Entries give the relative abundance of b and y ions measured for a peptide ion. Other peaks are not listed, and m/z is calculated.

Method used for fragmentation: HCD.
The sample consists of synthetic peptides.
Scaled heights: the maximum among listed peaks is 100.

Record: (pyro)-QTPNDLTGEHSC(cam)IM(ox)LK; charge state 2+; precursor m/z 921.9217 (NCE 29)
- 539.210 = 100 b5
- 815.882 = 76 y14 2+
- 1191.550 = 63 y10
- 1090.502 = 62 y9
- 904.438 = 51 y7
- 767.379 = 35 y6
- 652.820 = 32 y11 2+
- 407.232 = 27 y3
- 147.113 = 25 y1
- 260.197 = 24 y2
- 753.341 = 23 b7
- 596.278 = 21 y10 2+
- 652.294 = 21 b6
- 710.334 = 15 y12 2+
- 1076.464 = 14 b10
- 680.347 = 13 y5
- 1304.634 = 11 y11
- 1323.527 = 11 b12
- 520.316 = 10 y4
- 1033.480 = 10 y8
- 1583.646 = 10 b14
- 1436.611 = 9 b13
- 424.183 = 7 b4
- 1163.496 = 7 b11
- 545.755 = 6 y9 2+
- 1696.731 = 5 b15
- 810.363 = 4 b8
- 1533.704 = 4 y13

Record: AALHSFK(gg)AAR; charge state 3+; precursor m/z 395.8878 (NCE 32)
- 793.432 = 100 y6
- 317.193 = 62 y3
- 465.749 = 57 y7 2+
- 706.399 = 28 y5
- 175.119 = 27 y1
- 143.081 = 20 b2
- 246.156 = 19 y2
- 559.331 = 18 y4
- 930.490 = 12 y7
- 393.224 = 9 b4
- 480.257 = 8 b5
- 522.291 = 8 y8 2+
- 557.809 = 6 y9 2+
- 627.325 = 4 b6
- 280.169 = 2 y4 2+
- 353.703 = 2 y5 2+
- 435.235 = 2 b7 2+
- 256.166 = 1 b3

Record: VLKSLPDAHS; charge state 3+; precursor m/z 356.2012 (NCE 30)
- 526.226 = 100 y5
- 243.109 = 59 y2
- 263.616 = 53 y5 2+
- 429.173 = 50 y4
- 726.342 = 43 y7
- 314.146 = 38 y3
- 106.050 = 23 y1
- 427.722 = 22 y8 2+
- 428.287 = 19 b4
- 639.310 = 18 y6
- 213.160 = 11 b2
- 484.264 = 6 y9 2+
- 541.371 = 5 b5

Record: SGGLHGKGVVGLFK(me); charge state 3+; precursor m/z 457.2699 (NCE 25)
- 478.302 = 100 y4
- 641.885 = 86 y13 2+
- 528.322 = 82 y10 2+
- 577.371 = 80 y5
- 613.374 = 67 y12 2+
- 397.219 = 40 b9 2+
- 446.754 = 29 b10 2+
- 733.461 = 23 y7
- 459.792 = 22 y9 2+
- 793.432 = 20 b9
- 145.061 = 17 b2
- 289.189 = 13 y5 2+
- 452.225 = 13 b5
- 637.342 = 13 b7
- 202.082 = 11 b3
- 308.197 = 11 y2
- 584.864 = 10 y11 2+
- 421.281 = 9 y3
- 694.363 = 9 b8
- 161.128 = 8 y1
- 918.577 = 8 y9
- 319.174 = 7 b7 2+
- 315.166 = 4 b4
- 347.685 = 4 b8 2+
- 431.281 = 4 y8 2+
- 531.806 = 4 b12 2+
- 475.264 = 3 b11 2+
- 509.247 = 3 b6
- 676.439 = 3 y6
- 861.556 = 2 y8
- 892.500 = 1 b10

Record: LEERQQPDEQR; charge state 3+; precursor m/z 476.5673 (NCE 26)
- 593.284 = 100 y9 2+
- 657.805 = 86 y10 2+
- 644.300 = 57 y5
- 322.654 = 24 y5 2+
- 243.134 = 22 b2
- 432.220 = 14 y3
- 784.395 = 12 b6
- 303.178 = 10 y2
- 392.701 = 10 b6 2+
- 528.763 = 9 y8 2+
- 547.247 = 9 y4
- 656.336 = 9 b5
- 328.672 = 3 b5 2+
- 175.119 = 2 y1
- 528.278 = 2 b4
- 772.358 = 1 y6

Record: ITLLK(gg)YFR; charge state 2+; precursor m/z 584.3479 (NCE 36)
- 840.473 = 100 y5
- 953.557 = 99 y6
- 727.389 = 84 y4
- 1054.604 = 67 y7
- 485.251 = 41 y3
- 215.139 = 33 b2
- 175.119 = 21 y1
- 322.187 = 16 y2
- 420.740 = 6 y5 2+
- 328.223 = 4 b3
- 364.198 = 4 y4 2+

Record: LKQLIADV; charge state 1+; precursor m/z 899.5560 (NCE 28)
- 596.413 = 100 b5
- 483.329 = 91 b4
- 667.450 = 64 b6
- 370.245 = 54 b3
- 782.477 = 49 b7
- 242.186 = 26 b2
- 658.377 = 18 y6
- 530.318 = 8 y5
- 786.472 = 8 y7
- 304.150 = 5 y3
- 417.234 = 5 y4
- 233.113 = 2 y2

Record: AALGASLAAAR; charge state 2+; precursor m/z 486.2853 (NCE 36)
- 716.405 = 100 y8
- 588.346 = 39 y6
- 659.383 = 22 y7
- 388.230 = 20 y4
- 829.489 = 18 y9
- 143.081 = 15 b2
- 501.314 = 14 y5
- 175.119 = 12 y1
- 317.193 = 7 y3
- 256.166 = 4 b3
- 313.187 = 4 b4
- 246.156 = 3 y2
- 471.256 = 2 b6

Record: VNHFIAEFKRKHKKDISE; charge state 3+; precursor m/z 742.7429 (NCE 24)
- 938.526 = 100 y15 2+
- 864.991 = 76 y14 2+
- 351.178 = 60 b3
- 1007.055 = 56 y16 2+
- 808.449 = 44 y13 2+
- 498.246 = 28 b4
- 708.410 = 24 y11 2+
- 214.119 = 16 b2
- 235.092 = 16 y2
- 818.465 = 16 b13 2+
- 882.513 = 16 b14 2+
- 940.026 = 16 b15 2+
- 611.330 = 12 b5
- 685.888 = 12 b11 2+
- 772.931 = 12 y12 2+
- 856.452 = 12 y7
- 148.060 = 8 y1
- 348.177 = 8 y3
- 591.298 = 8 y5
- 682.367 = 8 b6
- 719.393 = 8 y6
- 811.410 = 8 b7
- 996.568 = 8 b16 2+
- 570.828 = 4 y9 2+
- 1064.077 = 4 y17 2+

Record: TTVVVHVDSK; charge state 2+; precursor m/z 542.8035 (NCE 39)
- 234.145 = 100 y2
- 585.299 = 97 y5
- 203.103 = 75 b2
- 684.367 = 64 y6
- 448.240 = 59 y4
- 783.436 = 56 y7
- 349.172 = 48 y3
- 147.113 = 32 y1
- 882.504 = 26 y8
- 302.171 = 22 b3
- 401.239 = 16 b4
- 293.153 = 12 y5 2+
- 342.687 = 3 y6 2+
- 392.222 = 2 y7 2+
- 441.756 = 2 y8 2+

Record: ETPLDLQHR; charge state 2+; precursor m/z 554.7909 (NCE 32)
- 439.746 = 100 y7 2+
- 668.347 = 39 y5
- 878.484 = 33 y7
- 553.320 = 18 y4
- 781.432 = 17 y6
- 669.345 = 9 b6
- 175.119 = 8 y1
- 312.178 = 7 y2
- 231.098 = 5 b2
- 391.219 = 5 y6 2+
- 490.270 = 5 y8 2+
- 334.677 = 2 y5 2+
- 441.234 = 1 b4